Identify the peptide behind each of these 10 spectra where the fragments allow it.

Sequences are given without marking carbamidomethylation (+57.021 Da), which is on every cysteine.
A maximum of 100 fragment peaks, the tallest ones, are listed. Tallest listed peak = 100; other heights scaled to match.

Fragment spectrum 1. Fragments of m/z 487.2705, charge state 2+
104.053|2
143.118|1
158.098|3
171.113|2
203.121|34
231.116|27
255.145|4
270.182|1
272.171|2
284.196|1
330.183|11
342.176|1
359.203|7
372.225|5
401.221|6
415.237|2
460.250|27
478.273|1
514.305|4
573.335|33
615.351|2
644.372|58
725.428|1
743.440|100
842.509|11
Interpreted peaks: no assignments
Best candidate: not identified

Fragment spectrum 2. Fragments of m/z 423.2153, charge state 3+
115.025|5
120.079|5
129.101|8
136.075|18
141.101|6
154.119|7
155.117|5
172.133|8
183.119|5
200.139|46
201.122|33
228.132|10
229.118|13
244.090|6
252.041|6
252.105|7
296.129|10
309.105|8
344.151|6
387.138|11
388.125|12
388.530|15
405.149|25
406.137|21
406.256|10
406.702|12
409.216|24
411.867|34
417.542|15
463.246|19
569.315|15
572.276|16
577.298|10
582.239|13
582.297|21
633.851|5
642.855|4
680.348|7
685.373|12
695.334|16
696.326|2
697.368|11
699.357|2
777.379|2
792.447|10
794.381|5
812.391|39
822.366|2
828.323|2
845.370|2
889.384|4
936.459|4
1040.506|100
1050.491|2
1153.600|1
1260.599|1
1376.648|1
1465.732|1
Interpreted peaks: no assignments
Best candidate: no confident match

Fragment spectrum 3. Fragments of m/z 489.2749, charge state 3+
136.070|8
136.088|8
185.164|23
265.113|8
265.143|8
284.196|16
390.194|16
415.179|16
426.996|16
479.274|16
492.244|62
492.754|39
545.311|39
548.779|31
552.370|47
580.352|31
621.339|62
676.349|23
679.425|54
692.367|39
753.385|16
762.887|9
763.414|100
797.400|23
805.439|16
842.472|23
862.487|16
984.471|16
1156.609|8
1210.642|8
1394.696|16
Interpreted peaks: no assignments
Best candidate: unknown

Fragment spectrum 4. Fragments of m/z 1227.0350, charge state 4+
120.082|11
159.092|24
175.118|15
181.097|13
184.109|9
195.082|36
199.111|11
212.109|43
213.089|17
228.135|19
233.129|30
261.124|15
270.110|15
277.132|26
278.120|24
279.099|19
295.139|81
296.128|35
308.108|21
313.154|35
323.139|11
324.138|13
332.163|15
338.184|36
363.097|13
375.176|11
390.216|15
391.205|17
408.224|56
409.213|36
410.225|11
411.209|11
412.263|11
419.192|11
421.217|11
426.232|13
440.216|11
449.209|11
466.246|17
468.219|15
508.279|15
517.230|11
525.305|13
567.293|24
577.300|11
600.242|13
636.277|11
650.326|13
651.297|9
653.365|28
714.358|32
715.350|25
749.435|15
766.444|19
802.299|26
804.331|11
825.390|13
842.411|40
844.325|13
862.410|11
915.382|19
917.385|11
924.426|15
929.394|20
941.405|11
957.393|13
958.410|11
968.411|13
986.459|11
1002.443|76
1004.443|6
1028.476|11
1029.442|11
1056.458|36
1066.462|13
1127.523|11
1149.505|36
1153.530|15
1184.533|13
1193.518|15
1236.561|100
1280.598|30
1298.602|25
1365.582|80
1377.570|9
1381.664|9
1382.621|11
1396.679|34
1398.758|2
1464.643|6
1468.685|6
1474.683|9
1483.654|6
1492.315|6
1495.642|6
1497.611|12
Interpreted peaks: no assignments
Best candidate: not identified

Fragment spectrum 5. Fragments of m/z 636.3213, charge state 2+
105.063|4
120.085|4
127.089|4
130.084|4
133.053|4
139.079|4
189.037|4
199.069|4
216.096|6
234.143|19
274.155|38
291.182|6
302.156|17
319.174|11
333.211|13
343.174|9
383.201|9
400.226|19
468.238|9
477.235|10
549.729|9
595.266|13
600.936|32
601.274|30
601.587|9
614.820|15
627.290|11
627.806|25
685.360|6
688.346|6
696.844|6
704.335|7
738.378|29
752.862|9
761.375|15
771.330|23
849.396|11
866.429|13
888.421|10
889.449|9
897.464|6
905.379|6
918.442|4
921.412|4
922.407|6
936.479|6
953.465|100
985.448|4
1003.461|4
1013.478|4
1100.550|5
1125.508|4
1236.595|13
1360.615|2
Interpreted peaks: no assignments
Best candidate: no peptide assigned

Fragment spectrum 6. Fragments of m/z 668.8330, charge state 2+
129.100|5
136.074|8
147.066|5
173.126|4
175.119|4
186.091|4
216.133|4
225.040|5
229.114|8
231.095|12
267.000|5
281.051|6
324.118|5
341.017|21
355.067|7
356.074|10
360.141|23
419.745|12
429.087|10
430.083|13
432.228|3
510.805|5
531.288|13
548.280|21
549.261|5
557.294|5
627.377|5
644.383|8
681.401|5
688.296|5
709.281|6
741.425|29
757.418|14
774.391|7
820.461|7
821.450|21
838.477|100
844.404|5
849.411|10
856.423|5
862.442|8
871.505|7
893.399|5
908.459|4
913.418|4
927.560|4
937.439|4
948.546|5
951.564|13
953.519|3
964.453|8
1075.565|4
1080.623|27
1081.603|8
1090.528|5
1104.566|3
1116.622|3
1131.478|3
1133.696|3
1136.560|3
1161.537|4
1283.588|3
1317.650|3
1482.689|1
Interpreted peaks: no assignments
Best candidate: no peptide assigned

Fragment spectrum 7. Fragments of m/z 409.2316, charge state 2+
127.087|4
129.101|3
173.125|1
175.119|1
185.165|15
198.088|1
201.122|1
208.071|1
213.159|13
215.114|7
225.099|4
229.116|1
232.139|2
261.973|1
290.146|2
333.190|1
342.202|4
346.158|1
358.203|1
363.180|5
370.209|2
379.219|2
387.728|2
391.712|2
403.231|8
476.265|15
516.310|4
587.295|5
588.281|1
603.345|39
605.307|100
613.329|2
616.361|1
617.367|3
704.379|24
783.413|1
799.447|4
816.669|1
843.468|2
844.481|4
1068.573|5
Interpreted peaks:
mz,ion
605.307,y5
704.379,y6
476.265,y4
185.165,a2
213.159,b2
215.114,y2-NH3
363.180,y3
587.295,y5-H2O
342.202,b3
232.139,y2
346.158,y3-NH3
175.119,y1
229.116,internal-VE
201.122,internal-VE-CO
588.281,y5-NH3
Best candidate: IVELMGR
Estimated confidence: 98%
Runners-up: none in contention

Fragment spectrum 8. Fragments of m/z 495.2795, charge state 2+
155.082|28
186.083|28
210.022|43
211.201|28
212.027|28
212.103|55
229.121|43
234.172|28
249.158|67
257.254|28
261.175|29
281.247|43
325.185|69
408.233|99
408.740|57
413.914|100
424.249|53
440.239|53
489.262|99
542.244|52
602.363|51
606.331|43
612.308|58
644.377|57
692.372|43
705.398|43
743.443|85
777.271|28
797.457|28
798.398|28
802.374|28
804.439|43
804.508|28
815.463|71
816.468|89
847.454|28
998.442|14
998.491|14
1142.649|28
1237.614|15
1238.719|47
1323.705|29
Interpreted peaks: no assignments
Best candidate: unknown

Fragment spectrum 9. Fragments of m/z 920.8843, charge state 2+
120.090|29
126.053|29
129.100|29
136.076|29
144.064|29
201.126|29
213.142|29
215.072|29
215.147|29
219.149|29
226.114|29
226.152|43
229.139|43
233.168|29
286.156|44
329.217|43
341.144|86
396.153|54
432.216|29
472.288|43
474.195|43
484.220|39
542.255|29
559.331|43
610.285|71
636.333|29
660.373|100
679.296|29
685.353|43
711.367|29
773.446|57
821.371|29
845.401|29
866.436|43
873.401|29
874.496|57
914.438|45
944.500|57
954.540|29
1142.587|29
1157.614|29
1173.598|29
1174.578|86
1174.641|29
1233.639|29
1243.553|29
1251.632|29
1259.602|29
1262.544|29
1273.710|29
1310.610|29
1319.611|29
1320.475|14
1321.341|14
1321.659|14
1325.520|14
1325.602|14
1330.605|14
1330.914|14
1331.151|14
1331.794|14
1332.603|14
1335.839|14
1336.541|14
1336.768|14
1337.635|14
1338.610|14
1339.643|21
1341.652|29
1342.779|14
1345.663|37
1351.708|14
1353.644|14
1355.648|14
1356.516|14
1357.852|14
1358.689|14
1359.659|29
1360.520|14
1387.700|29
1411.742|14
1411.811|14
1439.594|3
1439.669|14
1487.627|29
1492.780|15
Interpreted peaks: no assignments
Best candidate: not identified

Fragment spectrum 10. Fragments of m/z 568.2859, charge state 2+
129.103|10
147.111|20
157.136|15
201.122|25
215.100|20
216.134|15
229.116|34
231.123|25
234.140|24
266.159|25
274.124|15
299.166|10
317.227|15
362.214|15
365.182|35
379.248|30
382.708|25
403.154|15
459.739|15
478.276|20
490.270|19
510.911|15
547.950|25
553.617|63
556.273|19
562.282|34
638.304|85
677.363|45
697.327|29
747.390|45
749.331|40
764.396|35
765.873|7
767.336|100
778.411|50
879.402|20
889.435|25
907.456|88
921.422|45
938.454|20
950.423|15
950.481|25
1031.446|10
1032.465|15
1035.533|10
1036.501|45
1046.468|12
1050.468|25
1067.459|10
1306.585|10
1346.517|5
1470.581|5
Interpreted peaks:
mz,ion
907.456,y8
778.411,y7
677.363,y6
1036.501,y9
229.116,b2
201.122,a2
889.435,y8-H2O
147.111,y1
129.103,y1-H2O
Best candidate: VEETTMQGLK
Estimated confidence: 90%
Runners-up: none in contention
Source protein: Very long-chain specific acyl-CoA dehydrogenase, mitochondrial (ACADVL, A0A0B8RTA8)
Species: Sus scrofa

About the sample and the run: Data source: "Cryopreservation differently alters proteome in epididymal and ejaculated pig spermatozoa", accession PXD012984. Sample organism: Sus scrofa domesticus. Sperm pellets extracted in urea/thiourea/CHAPS buffer, cleaned by 1D SDS-PAGE, in-gel trypsin digestion; nanoLC C18 180 min gradient on TripleTOF 5600, data-dependent acquisition for the spectral library and SWATH for quantification. Recorded for this sample: material: spermatozoa. The digestion used trypsin. Data acquired on TripleTOF 5600.